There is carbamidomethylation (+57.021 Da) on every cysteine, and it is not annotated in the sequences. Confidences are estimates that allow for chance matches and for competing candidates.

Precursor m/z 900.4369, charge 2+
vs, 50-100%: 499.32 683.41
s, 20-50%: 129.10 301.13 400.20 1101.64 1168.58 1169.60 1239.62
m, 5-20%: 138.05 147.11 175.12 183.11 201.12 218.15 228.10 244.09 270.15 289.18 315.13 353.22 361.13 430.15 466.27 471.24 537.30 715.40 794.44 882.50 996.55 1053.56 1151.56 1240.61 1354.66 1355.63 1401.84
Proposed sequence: LSSSADAN(+0.98)GNAQPSPLAAK
Reliability: 0.98
Modified residues: deamidation on N8 | Chemical formula: C74H122N22O30 | Precursor mass error: -5.8 ppm | Bonds covered: 12 of 18 | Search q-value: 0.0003 | Residues the ladder does not order: L1-S2, S3-A5, A11-Q12, P13-S14, P15-L16
Ion assignments:
mz,ion
129.10,y1-H2O
147.11,y1
183.11,b2-H2O
201.12,b2
218.15,y2
244.09,internal AN(+0.98)G
270.15,b3-H2O
289.18,y3
353.22,internal PLAA
361.13,internal SSAD
499.32,y5
537.30,internal PSPLAA
683.41,y7
794.44,y8-NH3
882.50,y9
996.55,y10
1053.56,y11
1151.56,y12-NH3
1168.58,y12
1239.62,y13
1354.66,y14

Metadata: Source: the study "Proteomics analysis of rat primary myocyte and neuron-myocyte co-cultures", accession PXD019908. Sample: Rattus norvegicus. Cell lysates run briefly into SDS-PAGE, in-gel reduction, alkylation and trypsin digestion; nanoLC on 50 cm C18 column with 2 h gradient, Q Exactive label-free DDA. The peptides result from digestion with trypsin. MS/MS acquired on Q Exactive.